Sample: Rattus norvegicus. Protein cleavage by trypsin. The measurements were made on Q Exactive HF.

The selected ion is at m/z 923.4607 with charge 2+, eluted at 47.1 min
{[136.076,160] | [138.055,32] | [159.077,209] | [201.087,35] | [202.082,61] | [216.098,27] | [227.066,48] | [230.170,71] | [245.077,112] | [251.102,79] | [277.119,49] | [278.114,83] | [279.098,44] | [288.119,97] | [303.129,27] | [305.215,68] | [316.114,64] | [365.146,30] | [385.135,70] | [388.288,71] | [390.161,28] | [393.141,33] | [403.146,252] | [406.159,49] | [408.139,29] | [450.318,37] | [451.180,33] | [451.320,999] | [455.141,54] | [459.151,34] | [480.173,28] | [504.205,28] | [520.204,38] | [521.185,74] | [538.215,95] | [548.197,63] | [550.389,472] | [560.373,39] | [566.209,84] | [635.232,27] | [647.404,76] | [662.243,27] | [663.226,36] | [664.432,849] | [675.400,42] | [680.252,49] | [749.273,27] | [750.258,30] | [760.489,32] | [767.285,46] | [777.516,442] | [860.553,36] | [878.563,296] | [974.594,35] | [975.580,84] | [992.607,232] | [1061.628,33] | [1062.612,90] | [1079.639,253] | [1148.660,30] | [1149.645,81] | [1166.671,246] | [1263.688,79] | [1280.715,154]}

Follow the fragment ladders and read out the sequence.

Charge 2+ and m/z 923.4607 put the neutral mass of the precursor at 1844.907 Da.

Beginning at water plus a proton (19.018), read the y ions from the C-terminus:
y1 451.320: +432.302 = K(+304.21)
y2 550.389: +99.069 = V
y3 664.432: +114.043 = N
y4 777.516: +113.084 = L/I
y5 878.563: +101.047 = T
y6 992.607: +114.044 = N
y7 1079.639: +87.032 = S
y8 1166.671: +87.032 = S
y9 1280.715: +114.044 = N
Whole peptide (MH+) minus the last y ion: 565.20 = a stretch of undetermined residues

b series | from N-terminus | start H+ (1.007):
b2 159.077: +158.070 = a mass that would fit A + S, or G + T
b3 288.119: +129.042 = E
b4 403.146: +115.027 = D
b5 566.209: +163.063 = Y
b6 680.252: +114.043 = N
b7 767.285: +87.033 = S

Combined: [gap 158.070]EDYNSSNTLNVK[+304.2071]. These steps give only the mass of each gap. Each L may be isoleucine.

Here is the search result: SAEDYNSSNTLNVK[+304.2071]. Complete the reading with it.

SA accounts for the 158.070 gap (calc. 158.069).
The peptide's calculated mass is 1844.908 Da.

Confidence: very high, 99%
Peaks accounted for:
- y1, 451.320
- y3, 664.432
- y2, 550.389
- y4, 777.516
- y5, 878.563
- y7, 1079.639
- b4, 403.146
- y8, 1166.671
- y6, 992.607
- b2, 159.077
- immonium Y, 136.076
- y9, 1280.715
- ED internal, 245.077
- b3, 288.119
- a5, 538.215
- y7-NH3, 1062.612
- y6-NH3, 975.580
- b5, 566.209
- YN internal, 278.114
- y8-NH3, 1149.645
- y9-NH3, 1263.688
- DY-CO internal, 251.102
- y3-NH3, 647.404
- b4-H2O, 385.135
- tag ion, 305.215
- AED internal, 316.114
- b5-H2O, 548.197
- NS internal, 202.082
- b6, 680.252
- ED-H2O internal, 227.066
- b7, 767.285
- DY internal, 279.098
- y5-H2O, 860.553
- b6-NH3, 663.226
- AE internal, 201.087
- y6-H2O, 974.594
- y7-H2O, 1061.628
- DYN internal, 393.141
- y4-NH3, 760.489
- b7-NH3, 750.258
- y8-H2O, 1148.660
- YNS internal, 365.146
- EDY internal, 408.139
- SSNT internal, 390.161
- DYNS internal, 480.173
- b7-H2O, 749.273
- NT internal, 216.098
- SNT internal, 303.129
- b6-H2O, 662.243